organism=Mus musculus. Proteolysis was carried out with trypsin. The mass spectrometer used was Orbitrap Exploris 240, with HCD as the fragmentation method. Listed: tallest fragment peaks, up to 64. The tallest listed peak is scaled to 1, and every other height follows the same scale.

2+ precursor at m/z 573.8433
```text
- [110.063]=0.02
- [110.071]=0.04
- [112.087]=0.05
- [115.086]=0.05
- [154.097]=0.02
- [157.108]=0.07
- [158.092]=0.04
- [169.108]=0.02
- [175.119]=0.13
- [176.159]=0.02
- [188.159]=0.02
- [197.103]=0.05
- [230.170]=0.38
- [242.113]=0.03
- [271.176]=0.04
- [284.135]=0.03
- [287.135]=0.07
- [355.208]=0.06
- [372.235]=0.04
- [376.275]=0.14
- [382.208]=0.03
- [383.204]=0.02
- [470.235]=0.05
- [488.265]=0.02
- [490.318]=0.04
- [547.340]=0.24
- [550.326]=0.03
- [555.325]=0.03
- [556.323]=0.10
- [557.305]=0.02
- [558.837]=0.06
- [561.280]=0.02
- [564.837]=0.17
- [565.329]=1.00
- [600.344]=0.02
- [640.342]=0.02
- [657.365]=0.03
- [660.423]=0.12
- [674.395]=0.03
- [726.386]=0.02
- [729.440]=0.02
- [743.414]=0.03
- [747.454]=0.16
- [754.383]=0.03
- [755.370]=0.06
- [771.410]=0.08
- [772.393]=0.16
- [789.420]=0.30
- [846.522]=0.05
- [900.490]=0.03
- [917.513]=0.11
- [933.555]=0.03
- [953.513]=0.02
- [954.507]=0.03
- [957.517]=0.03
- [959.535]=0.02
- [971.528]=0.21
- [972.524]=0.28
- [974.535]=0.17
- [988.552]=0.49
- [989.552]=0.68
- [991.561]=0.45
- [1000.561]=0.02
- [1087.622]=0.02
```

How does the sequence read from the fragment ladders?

Charge 2+ and m/z 573.8433 put the neutral mass of the precursor at 1145.672 Da.

y series | from C-terminus | start H2O + H+ (19.018):
y1 376.275: +357.257 = K(+229.16)
y2 490.318: +114.043 = N
y3 547.340: +57.022 = G
y4 660.423: +113.083 = L/I
y5 747.454: +87.031 = S
y6 846.522: +99.068 = V
y7 933.555: +87.033 = S
From the last y ion up to MH+: 213.12 = a gap, perhaps G + R, or N + V

Here is the b series, read from the N-terminus and starting from a proton (1.007):
b ion 600.344: +599.337 = an unassigned stretch
b ion 657.365: +57.021 = G
b ion 771.410: +114.045 = N
Mass difference, last b ion to MH+ minus H2O: 357.26 = K(+229.16)

So far the sequence reads [gap 213.12]SVSLGNK(tmt), with masses in place of the unread parts. Mass does not tell L from I, so L stands for either.

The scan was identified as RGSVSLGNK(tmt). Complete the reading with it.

213.12 Da is RG, whose residues add up to 213.123.
The whole peptide comes to 1145.672 Da, against 1145.672 measured.

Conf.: almost certain
Annotation:
565.329,precursor-NH3²⁺
230.170,cleaved tag
547.340,y3
564.837,precursor-H2O²⁺
747.454,y5
376.275,y1
660.423,y4
771.410,b8
846.522,y6
112.087,immonium R-NH3
197.103,b2-NH3
470.235,b5-NH3
490.318,y2
754.383,b8-NH3
933.555,y7
284.135,b3-NH3
657.365,b7
743.414,a8
640.342,b7-NH3
729.440,y5-H2O
600.344,b6
383.204,b4-NH3